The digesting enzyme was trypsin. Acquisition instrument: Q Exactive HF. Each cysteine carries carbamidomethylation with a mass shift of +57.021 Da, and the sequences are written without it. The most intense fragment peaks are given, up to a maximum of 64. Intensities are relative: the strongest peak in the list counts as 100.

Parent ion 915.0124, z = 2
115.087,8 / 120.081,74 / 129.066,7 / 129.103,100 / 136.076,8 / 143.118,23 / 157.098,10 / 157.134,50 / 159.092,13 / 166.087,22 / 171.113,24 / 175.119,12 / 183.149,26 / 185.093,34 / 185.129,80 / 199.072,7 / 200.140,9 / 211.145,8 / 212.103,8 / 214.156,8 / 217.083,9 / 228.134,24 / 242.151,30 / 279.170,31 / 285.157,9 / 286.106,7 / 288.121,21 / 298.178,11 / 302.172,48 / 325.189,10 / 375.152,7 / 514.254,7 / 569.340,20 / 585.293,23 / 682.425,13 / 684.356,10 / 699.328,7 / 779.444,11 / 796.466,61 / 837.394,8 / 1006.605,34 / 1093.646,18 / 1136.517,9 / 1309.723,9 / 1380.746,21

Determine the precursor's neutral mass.
It is 1828.010 Da, since (m/z − 1.00728) × 2 gives that value.

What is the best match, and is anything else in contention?
KVGQGVINPLSSEAVALF
Match probability: 99%

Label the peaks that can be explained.
immonium F 120.081, b8 796.466, b10 1006.605, y2 279.170, int(AVA) 242.151, int(PLSSEA) 585.293, y1 166.087, b14 1380.746, int(SEA) 288.121, b6 569.340, b11 1093.646, b7 682.425, int(PLS) 298.178, b8-NH3 779.444, int(INP) 325.189, int(VGQ) 285.157, b13 1309.723, b2-NH3 211.145, int(SSEA) 375.152, int(PLSSE) 514.254

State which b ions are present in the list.
b6, b7, b8, b10, b11, b13 and b14.

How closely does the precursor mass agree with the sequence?
The calculated m/z comes out at 915.0120, for an error of +0.4 ppm.

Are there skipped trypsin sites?
1 missed, following K1.

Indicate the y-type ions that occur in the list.
y1 and y2.